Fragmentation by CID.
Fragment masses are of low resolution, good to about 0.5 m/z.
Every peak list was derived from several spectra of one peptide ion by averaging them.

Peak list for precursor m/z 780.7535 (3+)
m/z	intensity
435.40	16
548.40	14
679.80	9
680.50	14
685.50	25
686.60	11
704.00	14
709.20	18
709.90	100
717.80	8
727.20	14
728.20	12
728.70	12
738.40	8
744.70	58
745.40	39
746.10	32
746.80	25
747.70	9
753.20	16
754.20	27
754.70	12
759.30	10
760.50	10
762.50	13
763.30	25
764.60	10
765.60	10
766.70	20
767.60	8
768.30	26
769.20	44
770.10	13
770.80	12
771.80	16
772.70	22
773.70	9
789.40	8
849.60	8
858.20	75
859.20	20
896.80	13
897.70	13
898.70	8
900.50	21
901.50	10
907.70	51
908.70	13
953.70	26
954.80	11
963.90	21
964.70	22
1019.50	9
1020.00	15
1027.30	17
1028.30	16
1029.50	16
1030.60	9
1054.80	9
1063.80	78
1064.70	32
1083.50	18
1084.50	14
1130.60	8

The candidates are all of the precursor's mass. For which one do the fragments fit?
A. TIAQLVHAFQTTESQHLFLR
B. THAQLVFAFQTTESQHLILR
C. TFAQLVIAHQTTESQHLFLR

A fits best.

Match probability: 99%
Fragment annotation:
435.40: y_3 +FLR
548.40: y_4 +L
685.50: y_5 +H
900.50: y_7 +SQ
1029.50: y_8 +E
1130.60: y_9 +T
680.50: y_11++ +QT
754.20: y_12++ +F
789.40: y_13++ +A
858.20: y_14++ +H
907.70: y_15++ +V
963.90: y_16++ +L
1063.80: y_18++ +AQ
763.30: b_7
764.60: b_14++
953.70: b_17++ +QHL
1027.30: b_18++ +F
1083.50: b_19++ +L
686.60: y_5 iso1
901.50: y_7 iso1
1030.60: y_8 iso1